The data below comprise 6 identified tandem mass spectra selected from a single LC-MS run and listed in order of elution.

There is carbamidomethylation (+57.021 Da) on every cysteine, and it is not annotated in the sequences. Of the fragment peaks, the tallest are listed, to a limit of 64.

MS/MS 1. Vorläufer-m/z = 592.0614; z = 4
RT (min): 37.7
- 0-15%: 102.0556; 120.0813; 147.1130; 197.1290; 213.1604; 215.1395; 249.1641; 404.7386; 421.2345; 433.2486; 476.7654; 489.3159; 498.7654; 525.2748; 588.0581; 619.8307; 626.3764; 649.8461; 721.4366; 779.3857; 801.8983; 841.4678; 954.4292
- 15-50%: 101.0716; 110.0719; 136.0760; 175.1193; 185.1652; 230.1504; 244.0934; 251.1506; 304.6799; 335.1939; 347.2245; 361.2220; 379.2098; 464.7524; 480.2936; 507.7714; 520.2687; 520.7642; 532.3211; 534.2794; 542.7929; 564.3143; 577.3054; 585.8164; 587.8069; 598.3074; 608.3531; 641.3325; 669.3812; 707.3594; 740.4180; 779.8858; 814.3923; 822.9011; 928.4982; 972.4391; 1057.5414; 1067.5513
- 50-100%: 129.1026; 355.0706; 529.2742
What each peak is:
m/z 175.1193: y(1)+
m/z 532.3211: y(4)+
m/z 669.3812: y(5)+
m/z 335.1939: y(5)++
m/z 740.4180: y(6)+
m/z 841.4678: y(7)+
m/z 421.2345: y(7)++
m/z 928.4982: y(8)+
m/z 464.7524: y(8)++
m/z 1057.5414: y(9)+
m/z 529.2742: y(9)++
m/z 585.8164: y(10)++
m/z 649.8461: y(11)++
m/z 707.3594: y(12)++
m/z 779.3857: y(14)++
m/z 822.9011: y(15)++
m/z 230.1504: b(2)+
m/z 480.2936: b(4)+
m/z 608.3531: b(5)+
m/z 304.6799: b(5)++
m/z 721.4366: b(6)+
m/z 361.2220: b(6)++
m/z 404.7386: b(7)++
m/z 433.2486: b(8)++
m/z 476.7654: b(9)++
m/z 1067.5513: b(10)+
m/z 534.2794: b(10)++
m/z 598.3074: b(11)++
m/z 520.2687: y(9)-H2O++
m/z 520.7642: y(9)-NH3++
m/z 577.3054: y(10)-NH3++
m/z 641.3325: y(11)-NH3++
m/z 814.3923: y(15)-NH3++
m/z 525.2748: b(10)-H2O++
m/z 587.8069: precursor-NH3++++
m/z 244.0934: int. DQ
m/z 251.1506: int. LH
m/z 379.2098: int. LHQ
m/z 101.0716: imm Q
m/z 102.0556: imm E
m/z 110.0719: imm H
m/z 588.0581: precursor-NH3++++ 13C
m/z 779.8858: y(14)++ 13C
Candidate sequences:
1. TKLHQLSGSDQLESTAHSR[Deamidated]IR	99%
Modifications: citrullination on R19

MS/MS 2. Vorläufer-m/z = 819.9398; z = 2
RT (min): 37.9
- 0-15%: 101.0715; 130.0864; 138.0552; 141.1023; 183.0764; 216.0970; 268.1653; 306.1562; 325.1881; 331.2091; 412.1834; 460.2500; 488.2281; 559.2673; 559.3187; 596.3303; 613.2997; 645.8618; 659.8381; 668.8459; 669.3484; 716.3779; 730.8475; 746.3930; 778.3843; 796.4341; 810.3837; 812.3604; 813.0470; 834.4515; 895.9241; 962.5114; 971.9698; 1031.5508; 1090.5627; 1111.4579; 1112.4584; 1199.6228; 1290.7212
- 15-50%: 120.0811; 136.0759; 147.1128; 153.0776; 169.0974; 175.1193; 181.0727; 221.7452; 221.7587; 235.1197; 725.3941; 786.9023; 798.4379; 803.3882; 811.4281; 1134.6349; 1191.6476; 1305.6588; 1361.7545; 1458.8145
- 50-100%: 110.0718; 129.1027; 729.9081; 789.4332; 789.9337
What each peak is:
m/z 147.1128: y(1)+
m/z 725.3941: y(6)+
m/z 796.4341: y(7)+
m/z 1134.6349: y(10)+
m/z 1191.6476: y(11)+
m/z 596.3303: y(11)++
m/z 1290.7212: y(12)+
m/z 645.8618: y(12)++
m/z 1361.7545: y(13)+
m/z 1458.8145: y(14)+
m/z 729.9081: y(14)++
m/z 181.0727: b(1)+
m/z 129.1027: y(1)-H2O+
m/z 130.0864: y(1)-NH3+
m/z 153.0776: a(1)+
m/z 811.4281: precursor-NH3++
m/z 141.1023: int. PA-CO
m/z 169.0974: int. PA
m/z 268.1653: int. PAV
m/z 325.1881: int. PAVG
m/z 101.0715: imm Q
m/z 110.0718: imm H
Candidate sequences:
1. [Carbamyl]-HPAVGPIQAHQEALK	99%
Modifications: carbamylation on the N-terminus

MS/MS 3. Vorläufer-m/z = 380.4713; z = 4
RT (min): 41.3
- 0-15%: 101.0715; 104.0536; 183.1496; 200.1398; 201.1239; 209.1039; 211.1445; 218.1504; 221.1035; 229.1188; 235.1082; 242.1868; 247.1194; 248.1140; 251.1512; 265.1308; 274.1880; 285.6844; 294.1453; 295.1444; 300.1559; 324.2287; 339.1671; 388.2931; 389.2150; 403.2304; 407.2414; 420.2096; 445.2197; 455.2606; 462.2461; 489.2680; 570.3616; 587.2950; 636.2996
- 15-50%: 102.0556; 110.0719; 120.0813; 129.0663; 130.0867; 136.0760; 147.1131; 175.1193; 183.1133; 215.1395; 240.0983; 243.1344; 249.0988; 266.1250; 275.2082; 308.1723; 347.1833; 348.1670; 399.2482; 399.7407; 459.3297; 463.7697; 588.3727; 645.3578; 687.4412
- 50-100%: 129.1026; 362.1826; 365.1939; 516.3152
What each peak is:
m/z 147.1131: y(1)+
m/z 275.2082: y(2)+
m/z 388.2931: y(3)+
m/z 459.3297: y(4)+
m/z 588.3727: y(5)+
m/z 687.4412: y(6)+
m/z 266.1250: b(2)+
m/z 365.1939: b(3)+
m/z 462.2461: b(4)+
m/z 129.1026: y(1)-H2O+
m/z 130.0867: y(1)-NH3+
m/z 570.3616: y(5)-H2O+
m/z 285.6844: y(5)-H2O++
m/z 399.2482: y(7)-H2O++
m/z 399.7407: y(7)-NH3++
m/z 463.7697: y(8)-H2O++
m/z 248.1140: b(2)-H2O+
m/z 249.0988: b(2)-NH3+
m/z 347.1833: b(3)-H2O+
m/z 348.1670: b(3)-NH3+
m/z 445.2197: b(4)-NH3+
m/z 101.0715: a(1)+
m/z 300.1559: int. VEA
m/z 102.0556: imm E
m/z 110.0719: imm H
Candidate sequences:
1. QHVPLEQVEALKK	99%
Modifications: none

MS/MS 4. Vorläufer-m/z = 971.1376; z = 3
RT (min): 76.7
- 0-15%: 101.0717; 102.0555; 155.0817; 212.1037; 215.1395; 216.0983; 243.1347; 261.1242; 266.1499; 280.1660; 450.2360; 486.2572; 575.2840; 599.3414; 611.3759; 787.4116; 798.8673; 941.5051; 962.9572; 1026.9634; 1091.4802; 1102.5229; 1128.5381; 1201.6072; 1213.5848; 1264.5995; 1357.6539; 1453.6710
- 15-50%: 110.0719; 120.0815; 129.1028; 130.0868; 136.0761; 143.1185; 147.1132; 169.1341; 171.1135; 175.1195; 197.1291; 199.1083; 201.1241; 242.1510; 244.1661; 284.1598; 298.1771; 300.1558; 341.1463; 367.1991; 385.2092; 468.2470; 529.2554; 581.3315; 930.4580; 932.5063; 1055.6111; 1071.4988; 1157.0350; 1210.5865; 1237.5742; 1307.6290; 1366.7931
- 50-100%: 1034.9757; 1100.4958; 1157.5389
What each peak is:
m/z 147.1132: y(1)+
m/z 932.5063: y(8)+
m/z 1210.5865: y(10)+
m/z 1453.6710: y(12)+
m/z 1034.9757: y(17)++
m/z 1100.4958: y(18)++
m/z 1157.0350: y(19)++
m/z 1213.5848: y(20)++
m/z 1307.6290: y(22)++
m/z 199.1083: b(2)+
m/z 298.1771: b(3)+
m/z 385.2092: b(4)+
m/z 486.2572: b(5)+
m/z 599.3414: b(6)+
m/z 129.1028: y(1)-H2O+
m/z 130.0868: y(1)-NH3+
m/z 280.1660: b(3)-H2O+
m/z 367.1991: b(4)-H2O+
m/z 468.2470: b(5)-H2O+
m/z 581.3315: b(6)-H2O+
m/z 171.1135: a(2)+
m/z 169.1341: int. PV-CO
m/z 197.1291: int. PV
m/z 212.1037: int. PN
m/z 215.1395: int. TI
m/z 242.1510: int. AAV
m/z 266.1499: int. PVS-H2O
m/z 284.1598: int. PVS
m/z 341.1463: int. PNE
m/z 611.3759: int. PVSTII
m/z 101.0717: imm Q
m/z 102.0555: imm E
m/z 120.0815: imm F
m/z 136.0761: imm Y
m/z 1157.5389: y(19)++ 13C
Candidate sequences:
1. TPVSTIIMPNEFQQDYDIRDCAAVK	90%
Modifications: only the fixed ones

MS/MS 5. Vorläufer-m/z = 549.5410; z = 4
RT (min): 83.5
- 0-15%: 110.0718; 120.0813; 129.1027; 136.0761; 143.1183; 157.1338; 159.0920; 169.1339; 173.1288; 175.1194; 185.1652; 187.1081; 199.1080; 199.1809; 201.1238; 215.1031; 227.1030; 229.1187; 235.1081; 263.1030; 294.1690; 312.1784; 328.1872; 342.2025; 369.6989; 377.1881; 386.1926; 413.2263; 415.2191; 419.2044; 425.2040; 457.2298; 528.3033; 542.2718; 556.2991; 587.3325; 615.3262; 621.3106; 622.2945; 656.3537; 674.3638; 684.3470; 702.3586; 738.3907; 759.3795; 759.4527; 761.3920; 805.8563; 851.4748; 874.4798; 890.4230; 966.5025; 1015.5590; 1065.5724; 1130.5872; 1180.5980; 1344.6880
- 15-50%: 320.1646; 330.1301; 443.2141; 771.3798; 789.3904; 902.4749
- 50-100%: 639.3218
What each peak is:
m/z 175.1194: y(1)+
m/z 312.1784: y(2)+
m/z 413.2263: y(3)+
m/z 542.2718: y(4)+
m/z 639.3218: y(5)+
m/z 320.1646: y(5)++
m/z 738.3907: y(6)+
m/z 369.6989: y(6)++
m/z 851.4748: y(7)+
m/z 966.5025: y(8)+
m/z 1065.5724: y(9)+
m/z 1180.5980: y(10)+
m/z 263.1030: b(2)+
m/z 419.2044: b(3)+
m/z 615.3262: b(5)+
m/z 702.3586: b(6)+
m/z 789.3904: b(7)+
m/z 902.4749: b(8)+
m/z 1015.5590: b(9)+
m/z 1130.5872: b(10)+
m/z 1344.6880: b(12)+
m/z 294.1690: y(2)-H2O+
m/z 621.3106: y(5)-H2O+
m/z 622.2945: y(5)-NH3+
m/z 684.3470: b(6)-H2O+
m/z 771.3798: b(7)-H2O+
m/z 386.1926: b(7)-H2O++
m/z 235.1081: a(2)+
m/z 587.3325: a(5)+
m/z 674.3638: a(6)+
m/z 761.3920: a(7)+
m/z 874.4798: a(8)+
m/z 173.1288: int. SI-CO
m/z 187.1081: int. VS
m/z 199.1080: int. PE-CO
m/z 201.1238: int. SI
m/z 215.1031: int. DV
m/z 227.1030: int. PE
m/z 229.1187: int. ID
m/z 328.1872: int. IDV
m/z 330.1301: int. DVD
m/z 342.2025: int. IID
m/z 443.2141: int. IDVD
m/z 110.0718: imm H
m/z 120.0813: imm F
Candidate sequences:
1. DFRPVSSIIDVDLVPETHR	99%
Modifications: none

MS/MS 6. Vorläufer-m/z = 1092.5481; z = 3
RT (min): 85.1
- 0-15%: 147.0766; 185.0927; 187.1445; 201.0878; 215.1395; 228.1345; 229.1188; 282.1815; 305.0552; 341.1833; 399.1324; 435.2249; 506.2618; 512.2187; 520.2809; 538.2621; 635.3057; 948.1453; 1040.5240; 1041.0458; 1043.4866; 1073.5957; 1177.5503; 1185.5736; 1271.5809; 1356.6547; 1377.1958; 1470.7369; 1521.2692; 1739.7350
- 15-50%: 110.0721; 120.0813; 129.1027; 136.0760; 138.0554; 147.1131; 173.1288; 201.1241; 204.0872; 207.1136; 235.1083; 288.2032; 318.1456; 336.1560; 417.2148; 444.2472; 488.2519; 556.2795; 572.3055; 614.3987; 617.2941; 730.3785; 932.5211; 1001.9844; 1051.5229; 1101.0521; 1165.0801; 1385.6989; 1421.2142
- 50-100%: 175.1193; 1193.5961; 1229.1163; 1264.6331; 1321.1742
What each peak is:
m/z 175.1193: y(1)+
m/z 288.2032: y(2)+
m/z 614.3987: y(5)+
m/z 1073.5957: y(10)+
m/z 730.3785: y(13)++
m/z 1001.9844: y(17)++
m/z 1051.5229: y(18)++
m/z 1101.0521: y(19)++
m/z 1165.0801: y(20)++
m/z 1193.5961: y(21)++
m/z 1229.1163: y(22)++
m/z 1264.6331: y(23)++
m/z 1321.1742: y(24)++
m/z 1385.6989: y(25)++
m/z 1421.2142: y(26)++
m/z 1470.7369: y(27)++
m/z 1521.2692: y(28)++
m/z 235.1083: b(2)+
m/z 336.1560: b(3)+
m/z 435.2249: b(4)+
m/z 506.2618: b(5)+
m/z 635.3057: b(6)+
m/z 318.1456: b(3)-H2O+
m/z 417.2148: b(4)-H2O+
m/z 488.2519: b(5)-H2O+
m/z 617.2941: b(6)-H2O+
m/z 207.1136: a(2)+
m/z 173.1288: int. TV-CO
m/z 201.0878: int. AE
m/z 201.1241: int. TV
m/z 228.1345: int. QV
m/z 110.0721: imm H
m/z 120.0813: imm F
m/z 136.0760: imm Y
Candidate sequences:
1. SFTVAELAAGQVVYQHDDRDGSLSDNLVLR	99%
Modifications: none

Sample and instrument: Taxonomy: Homo sapiens. Conditions of this sample: material: bladder tissue; method: LC-MS/MS, Q Exactive HF. The peptides come from proteins digested with trypsin. Fragmentation used: HCD.